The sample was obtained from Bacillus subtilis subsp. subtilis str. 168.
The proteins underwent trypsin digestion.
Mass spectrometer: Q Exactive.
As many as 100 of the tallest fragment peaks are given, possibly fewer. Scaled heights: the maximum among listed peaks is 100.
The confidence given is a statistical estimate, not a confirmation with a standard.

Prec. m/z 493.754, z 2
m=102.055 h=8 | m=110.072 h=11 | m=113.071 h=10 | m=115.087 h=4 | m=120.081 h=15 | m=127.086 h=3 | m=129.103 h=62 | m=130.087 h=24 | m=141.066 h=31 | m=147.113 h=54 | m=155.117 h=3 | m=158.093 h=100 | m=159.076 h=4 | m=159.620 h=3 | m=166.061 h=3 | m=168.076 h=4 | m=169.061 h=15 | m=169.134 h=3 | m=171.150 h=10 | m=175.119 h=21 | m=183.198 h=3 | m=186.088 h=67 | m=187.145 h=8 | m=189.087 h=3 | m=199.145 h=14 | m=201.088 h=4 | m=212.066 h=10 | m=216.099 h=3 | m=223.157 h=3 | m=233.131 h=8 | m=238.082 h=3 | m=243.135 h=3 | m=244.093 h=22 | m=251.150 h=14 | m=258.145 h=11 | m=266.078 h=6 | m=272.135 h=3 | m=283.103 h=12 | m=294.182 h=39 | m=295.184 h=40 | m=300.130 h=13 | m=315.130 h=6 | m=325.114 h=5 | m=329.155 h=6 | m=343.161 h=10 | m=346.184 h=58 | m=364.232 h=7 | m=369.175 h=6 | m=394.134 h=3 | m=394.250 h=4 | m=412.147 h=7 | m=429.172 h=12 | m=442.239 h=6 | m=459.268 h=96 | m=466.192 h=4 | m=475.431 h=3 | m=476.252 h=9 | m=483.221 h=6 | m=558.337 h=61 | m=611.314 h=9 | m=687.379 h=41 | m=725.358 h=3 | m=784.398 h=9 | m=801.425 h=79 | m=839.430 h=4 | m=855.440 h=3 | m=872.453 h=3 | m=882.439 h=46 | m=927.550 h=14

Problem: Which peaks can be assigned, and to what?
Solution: 175.12: y1; 346.18: y3; 459.27: y4; 558.34: y5; 687.38: y6; 801.43: y7; 872.45: y8; 186.09: b2; 300.13: b3; 429.17: b4; 329.16: y3-NH3; 442.24: y4-NH3; 784.40: y7-NH3; 855.44: y8-NH3; 168.08: b2-H2O; 169.06: b2-NH3; 283.10: b3-NH3; 412.15: b4-NH3; 158.09: a2; 272.14: a3; 216.10: NE-CO internal; 244.09: NE internal; 315.13: ANE internal; 343.16: NEV internal; 102.06: Imm-E

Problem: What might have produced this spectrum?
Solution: NANEVIGNR
Certainty: 99%
Lower-ranked matches: -

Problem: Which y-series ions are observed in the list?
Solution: y1, y3, y4, y5, y6, y7 and y8.